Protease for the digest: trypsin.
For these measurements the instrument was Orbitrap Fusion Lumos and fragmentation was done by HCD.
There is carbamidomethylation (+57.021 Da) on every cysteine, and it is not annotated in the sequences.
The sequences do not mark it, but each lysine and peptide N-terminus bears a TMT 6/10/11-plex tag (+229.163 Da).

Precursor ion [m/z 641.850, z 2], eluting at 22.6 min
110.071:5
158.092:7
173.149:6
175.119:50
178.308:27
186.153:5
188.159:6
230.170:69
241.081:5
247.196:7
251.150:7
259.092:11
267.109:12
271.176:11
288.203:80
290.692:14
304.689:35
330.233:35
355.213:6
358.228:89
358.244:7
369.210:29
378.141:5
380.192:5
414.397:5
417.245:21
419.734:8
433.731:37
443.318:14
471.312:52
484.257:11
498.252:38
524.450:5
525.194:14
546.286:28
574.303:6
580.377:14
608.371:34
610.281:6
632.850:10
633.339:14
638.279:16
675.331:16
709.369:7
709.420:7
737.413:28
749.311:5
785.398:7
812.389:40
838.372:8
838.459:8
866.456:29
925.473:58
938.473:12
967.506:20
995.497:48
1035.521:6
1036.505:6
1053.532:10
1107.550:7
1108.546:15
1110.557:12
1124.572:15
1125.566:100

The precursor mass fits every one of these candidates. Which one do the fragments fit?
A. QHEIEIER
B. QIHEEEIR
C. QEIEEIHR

B, peptide QIHEEEIR.

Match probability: 0.99
Peak identities: y1+ 175.12, y2+ 288.20, y3+ 417.25, y4+ 546.29, y5+ 675.33, y6+ 812.39, y7+ 925.47, b1+ 358.23, b2+ 471.31, b3+ 608.37, b4+ 737.41, b4++ 369.21, b5+ 866.46, b5++ 433.73, b6+ 995.50, b6++ 498.25, y1-NH3+ 158.09, y2-NH3+ 271.18, a1+ 330.23, a2+ 443.32, a3+ 580.38, a4+ 709.42, a5+ 838.46, a6+ 967.51, precursor-H2O++ 632.85, precursor-NH3++ 633.34, int. EE-H2O 241.08, int. IH 251.15, int. EE 259.09, int. HE 267.11, int. IHE 380.19, int. HEEE 525.19, imm(H) 110.07, cleaved tag 230.17